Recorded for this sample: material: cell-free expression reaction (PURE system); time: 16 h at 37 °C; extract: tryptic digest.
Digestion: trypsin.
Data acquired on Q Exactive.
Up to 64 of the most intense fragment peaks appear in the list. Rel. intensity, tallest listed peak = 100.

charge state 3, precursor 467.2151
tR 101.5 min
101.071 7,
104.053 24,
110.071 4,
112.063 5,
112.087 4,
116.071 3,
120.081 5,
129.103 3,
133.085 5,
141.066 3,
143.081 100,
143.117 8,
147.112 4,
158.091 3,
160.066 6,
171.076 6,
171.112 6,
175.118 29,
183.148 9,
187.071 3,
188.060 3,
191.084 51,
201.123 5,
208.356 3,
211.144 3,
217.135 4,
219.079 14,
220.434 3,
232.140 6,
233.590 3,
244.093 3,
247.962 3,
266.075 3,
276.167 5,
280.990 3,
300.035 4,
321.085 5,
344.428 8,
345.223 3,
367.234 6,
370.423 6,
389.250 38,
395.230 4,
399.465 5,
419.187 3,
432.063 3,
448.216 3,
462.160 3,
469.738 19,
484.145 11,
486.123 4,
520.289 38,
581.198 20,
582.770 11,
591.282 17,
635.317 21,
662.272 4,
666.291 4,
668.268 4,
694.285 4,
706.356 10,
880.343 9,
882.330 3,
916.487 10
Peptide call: SMQDPIADMLTR plus a sodium ion in place of a proton (+21.982 Da), site not determined [0.90]
Source protein: Small ribosomal subunit protein uS8 (rpsH, P0A7W9)
Neutral mass: 1398.623 Da
Explained peaks: immonium Q at 101.07 | immonium M at 104.05 | immonium R-NH3 at 112.09 | y(1)-NH3 at 158.09 | y(1) at 175.12 | int. PI-CO at 183.15 | int. AD at 187.07 | a(2) at 191.08 | int. PI at 211.14 | b(2) at 219.08 | int. QD[+21.9819] at 266.08 | y(2) at 276.17 | y(3) at 389.25 | int. D[+21.9819]PIA at 419.19 | b(4) at 484.15 | y(4) at 520.29 | b(5) at 581.20 | y(10)-NH3++ at 582.77 | y(10)++ at 591.28 | y(5) at 635.32 | a(6) at 666.29 | b(6) at 694.29 | y(6) at 706.36 | b(8) at 880.34 | y(8) at 916.49